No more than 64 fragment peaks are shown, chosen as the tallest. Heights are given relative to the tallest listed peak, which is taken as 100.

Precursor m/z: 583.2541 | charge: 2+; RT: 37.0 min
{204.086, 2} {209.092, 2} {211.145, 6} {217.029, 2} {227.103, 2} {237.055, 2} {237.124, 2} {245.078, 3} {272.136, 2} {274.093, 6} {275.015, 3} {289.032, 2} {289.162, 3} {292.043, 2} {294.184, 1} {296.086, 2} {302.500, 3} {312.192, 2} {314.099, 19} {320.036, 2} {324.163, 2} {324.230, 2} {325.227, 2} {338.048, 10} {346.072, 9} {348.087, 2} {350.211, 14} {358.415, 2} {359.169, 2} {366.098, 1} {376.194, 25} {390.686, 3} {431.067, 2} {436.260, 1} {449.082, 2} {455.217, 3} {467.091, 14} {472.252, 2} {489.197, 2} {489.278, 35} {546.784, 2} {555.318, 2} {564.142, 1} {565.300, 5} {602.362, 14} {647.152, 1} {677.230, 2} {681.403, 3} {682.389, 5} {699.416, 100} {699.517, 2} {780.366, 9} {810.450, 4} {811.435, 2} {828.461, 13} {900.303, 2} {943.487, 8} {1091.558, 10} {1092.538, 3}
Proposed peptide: C[Cysteinyl]DEPILSNR
Certainty: 90%
Theoretical neutral mass: 1164.4903 Da | Mass error: +2.8 ppm | Intensity explained: 72% | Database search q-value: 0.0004 | Organism: Homo sapiens
Peaks accounted for:
  699.416 y6+
  489.278 y4+
  376.194 y3+
  602.362 y5+
  350.211 y6++
  467.091 b3+
  828.461 y7+
  338.048 b2+
  943.487 y8+
  211.145 internal PI
  682.389 y6-NH3+
  810.450 y7-H2O+
  289.162 y2+
  455.217 internal DEPI
  245.078 internal DE
  681.403 y6-H2O+
  811.435 y7-NH3+
  272.136 y2-NH3+
  227.103 internal EP
  449.082 b3-H2O+
  359.169 y3-NH3+
  677.230 b5+
  324.230 internal PIL
  209.092 internal EP-H2O
  320.036 b2-H2O+
  564.142 b4+

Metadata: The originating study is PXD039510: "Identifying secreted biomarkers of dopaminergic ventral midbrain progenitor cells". In terms of species, the sample is from Homo sapiens. Enzymatic digestion was performed using trypsin. Fragmentation | HCD.